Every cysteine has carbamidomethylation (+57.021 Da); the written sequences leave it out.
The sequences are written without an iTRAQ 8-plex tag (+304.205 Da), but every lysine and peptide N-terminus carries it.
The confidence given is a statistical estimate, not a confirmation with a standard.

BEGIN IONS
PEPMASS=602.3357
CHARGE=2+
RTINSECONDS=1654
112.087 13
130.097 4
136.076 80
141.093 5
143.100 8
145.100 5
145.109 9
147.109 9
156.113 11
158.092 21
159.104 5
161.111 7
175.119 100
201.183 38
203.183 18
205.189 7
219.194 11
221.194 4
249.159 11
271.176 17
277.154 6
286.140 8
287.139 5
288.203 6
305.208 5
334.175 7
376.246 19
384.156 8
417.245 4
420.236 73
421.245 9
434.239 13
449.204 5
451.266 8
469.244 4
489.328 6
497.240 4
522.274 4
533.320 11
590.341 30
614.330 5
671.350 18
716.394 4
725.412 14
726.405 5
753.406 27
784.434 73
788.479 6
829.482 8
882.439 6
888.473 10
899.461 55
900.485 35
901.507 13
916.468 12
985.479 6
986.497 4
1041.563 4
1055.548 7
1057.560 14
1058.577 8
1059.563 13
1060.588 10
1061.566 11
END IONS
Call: DIGYYLR - 0.95
Error: -2.8 ppm; Intensity explained: 57%; Bond coverage: 6 of 6; Measured neutral mass: 1202.657 Da
Peak annotations:
- y1 +R, 175.119
- y2 +L, 288.203
- y3 +Y, 451.266
- y4 +Y, 614.330
- y5 +G, 671.350
- y6 +I, 784.434
- b1 +D, 420.236
- b2 +I, 533.320
- b3 +G, 590.341
- b4 +Y, 753.406
- b5 +Y, 916.468
- y1-NH3, 158.092
- y2-NH3, 271.176
- y3-NH3, 434.239
- a4, 725.412
- a5, 888.473
- int YL-CO, 249.159
- int YL, 277.154
- int IGY, 334.175
- int GYY, 384.156
- int IGYY, 497.240
- imm R-NH3, 112.087
- imm Y, 136.076

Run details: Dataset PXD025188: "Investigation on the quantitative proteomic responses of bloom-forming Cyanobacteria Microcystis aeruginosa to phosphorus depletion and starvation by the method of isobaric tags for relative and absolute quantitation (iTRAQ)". Sample origin: Microcystis aeruginosa. Experimental condition: strain: FACHB-905; material: cells; medium: BG-11 with varied phosphorus; time: 7 days; mixed conditions: phosphorus 5.4 mg/L (2 replicates), 0.054 mg/L (3 replicates), 0 mg/L (3 replicates); fraction: SCX fraction 5. The sample was digested using trypsin. Mass spectrometer: Q Exactive HF. Fragmentation method: HCD.